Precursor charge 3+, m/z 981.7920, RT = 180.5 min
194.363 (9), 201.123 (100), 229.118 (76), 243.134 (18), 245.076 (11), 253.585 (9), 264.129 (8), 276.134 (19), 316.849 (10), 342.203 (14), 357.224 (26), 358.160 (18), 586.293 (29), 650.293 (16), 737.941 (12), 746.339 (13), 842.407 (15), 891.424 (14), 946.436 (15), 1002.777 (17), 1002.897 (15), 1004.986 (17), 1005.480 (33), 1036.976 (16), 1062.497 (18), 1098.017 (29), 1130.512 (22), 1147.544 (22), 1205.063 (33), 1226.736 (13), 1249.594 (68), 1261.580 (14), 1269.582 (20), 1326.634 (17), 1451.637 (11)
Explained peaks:
mz,ion
201.123,a(2)
229.118,b(2)
342.203,b(3)
357.224,y(3)-64
358.160,LED internal
586.293,y(6)-64
650.293,y(6)
842.407,y(8)-64
1004.986,y(17)-64(2+)
1005.480,y(9)-64
1036.976,y(17)(2+)
1147.544,b(19)(2+)
1249.594,y(11)-64
Putative peptide: DILEDVADNLFNRDPFYQQGGDM(+15.99)VR, toss-up, 60%
Neutral mass: 2942.354 Da

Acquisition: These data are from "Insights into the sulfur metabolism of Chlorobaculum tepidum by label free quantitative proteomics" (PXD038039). Organism(s): Chlorobaculum tepidum TLS. Experimental condition: material: whole cell lysate; time: 40 hours post incubation. The digest was prepared with trypsin. Peptides were fragmented with HCD.